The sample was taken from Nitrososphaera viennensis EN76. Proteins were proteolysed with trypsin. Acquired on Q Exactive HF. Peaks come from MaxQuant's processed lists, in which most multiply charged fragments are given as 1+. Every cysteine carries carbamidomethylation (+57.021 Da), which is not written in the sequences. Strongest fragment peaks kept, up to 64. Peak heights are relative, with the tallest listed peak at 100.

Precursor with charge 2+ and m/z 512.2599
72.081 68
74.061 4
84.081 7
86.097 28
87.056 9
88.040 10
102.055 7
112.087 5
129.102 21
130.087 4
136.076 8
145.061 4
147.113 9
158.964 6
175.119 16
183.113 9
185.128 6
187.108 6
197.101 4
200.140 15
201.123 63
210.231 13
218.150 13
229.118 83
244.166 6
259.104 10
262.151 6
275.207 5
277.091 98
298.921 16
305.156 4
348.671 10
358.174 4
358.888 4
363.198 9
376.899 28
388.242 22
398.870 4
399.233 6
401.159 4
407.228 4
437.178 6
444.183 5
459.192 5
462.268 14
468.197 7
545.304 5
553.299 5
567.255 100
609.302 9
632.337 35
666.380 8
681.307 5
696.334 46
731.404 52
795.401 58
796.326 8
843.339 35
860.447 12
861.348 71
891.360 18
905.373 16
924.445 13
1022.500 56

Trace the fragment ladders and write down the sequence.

Since the precursor at m/z 512.2599 has charge 2+, its neutral mass is 1022.505 Da.

The y series is read from the C-terminus and starts from water plus a proton (19.018):
y1 175.119: +156.101 = R
y2 262.151: +87.032 = S
y3 363.198: +101.047 = T
y4 462.268: +99.070 = V
y5 609.302: +147.034 = M(+15.99)
y6 696.334: +87.032 = S
y7 795.401: +99.067 = V
y8 924.445: +129.044 = E
Between the last y ion and the whole peptide (MH+): 99.07 = V

Answer: the peptide is VEVSM(+15.99)VTSR, with calculated mass 1022.507 Da.

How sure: very high
Peak assignments: 175.119 -> y1 +R, 262.151 -> y2 +S, 363.198 -> y3 +T, 462.268 -> y4 +V, 609.302 -> y5 +M(+15.99), 305.156 -> y5++, 696.334 -> y6 +S, 348.671 -> y6++, 795.401 -> y7 +V, 924.445 -> y8 +E, 229.118 -> b2 +VE, 545.304 -> y5-CH4SO, 632.337 -> y6-CH4SO, 731.404 -> y7-CH4SO, 860.447 -> y8-CH4SO, 201.123 -> a2, 72.081 -> imm(V), 74.061 -> imm(T), 102.055 -> imm(E), 112.087 -> imm(R-NH3)